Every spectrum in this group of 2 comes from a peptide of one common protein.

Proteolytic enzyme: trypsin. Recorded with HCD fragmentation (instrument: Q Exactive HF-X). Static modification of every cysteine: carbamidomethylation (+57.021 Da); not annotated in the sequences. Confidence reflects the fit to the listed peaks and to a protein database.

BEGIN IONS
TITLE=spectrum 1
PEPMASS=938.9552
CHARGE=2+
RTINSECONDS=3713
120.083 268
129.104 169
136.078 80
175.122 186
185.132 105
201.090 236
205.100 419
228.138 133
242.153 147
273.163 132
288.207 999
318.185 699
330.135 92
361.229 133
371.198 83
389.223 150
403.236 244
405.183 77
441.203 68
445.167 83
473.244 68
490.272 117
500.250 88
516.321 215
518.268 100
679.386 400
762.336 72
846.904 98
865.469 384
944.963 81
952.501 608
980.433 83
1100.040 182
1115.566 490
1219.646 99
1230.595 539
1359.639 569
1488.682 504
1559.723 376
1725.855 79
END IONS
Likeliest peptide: FGLAEEDYSWYLDLR, 99%
Fragment assignments: 288.207 = y2; 318.185 = b3; 952.501 = y7; 1359.639 = y10; 1230.595 = y9; 1488.682 = y11; 1115.566 = y8; 205.100 = b2; 679.386 = y5; 865.469 = y6; 1559.723 = y12; 120.083 = imm(F); 403.236 = y3; 201.090 = internal AE; 516.321 = y4; 175.122 = y1; 389.223 = b4; 242.153 = internal GLA; 361.229 = a4; 490.272 = a5; 185.132 = internal LA; 518.268 = b5; 330.135 = internal AEE; 371.198 = internal GLAE; 136.078 = imm(Y); 762.336 = b7

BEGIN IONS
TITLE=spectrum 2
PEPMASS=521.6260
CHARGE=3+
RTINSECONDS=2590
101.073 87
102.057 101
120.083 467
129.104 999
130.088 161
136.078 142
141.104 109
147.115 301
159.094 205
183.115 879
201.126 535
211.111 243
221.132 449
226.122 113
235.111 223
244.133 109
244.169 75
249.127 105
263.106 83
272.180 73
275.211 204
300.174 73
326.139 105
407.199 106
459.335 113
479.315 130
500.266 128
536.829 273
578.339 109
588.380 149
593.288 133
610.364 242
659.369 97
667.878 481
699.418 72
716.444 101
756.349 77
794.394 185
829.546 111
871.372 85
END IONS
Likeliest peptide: EVDFDKLQEAIKK, 99%
Fragment assignments: 129.104 = y1-H2O; 201.126 = a2; 667.878 = y11++; 120.083 = imm(F); 147.115 = y1; 536.829 = y9++; 211.111 = b2-H2O; 610.364 = y10++; 235.111 = internal DF-CO; 275.211 = y2; 130.088 = y1-NH3; 588.380 = y5; 479.315 = y8++; 459.335 = y4; 244.133 = internal DK; 326.139 = b3-H2O; 102.057 = a1; 716.444 = y6; 659.369 = y11-NH3++; 101.073 = imm(Q); 263.106 = internal DF; 699.418 = y6-NH3

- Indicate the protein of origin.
  Asparagine--tRNA ligase (asnS, A0AAW8RH71, Carnobacterium divergens).

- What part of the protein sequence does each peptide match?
  EVDFDKLQEAIKK (363-375), FGLAEEDYSWYLDLR (376-390).

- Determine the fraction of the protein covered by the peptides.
  6% of the protein: 28 of 432 residues.